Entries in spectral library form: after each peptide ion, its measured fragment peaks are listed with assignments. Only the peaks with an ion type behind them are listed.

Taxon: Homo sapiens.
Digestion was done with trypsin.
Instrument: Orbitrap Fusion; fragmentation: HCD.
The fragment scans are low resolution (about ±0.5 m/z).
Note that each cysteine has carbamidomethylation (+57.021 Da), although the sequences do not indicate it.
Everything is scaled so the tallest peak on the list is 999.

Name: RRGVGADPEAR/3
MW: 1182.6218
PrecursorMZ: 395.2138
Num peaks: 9
129.08 294 a1
175.06 257 y1
236.60 162 y4^2
246.14 402 y2
356.69 999 b7^2
375.10 202 y3
469.80 171 b9^2
472.33 457 y4
473.30 170 y4+i
Confidence: 99%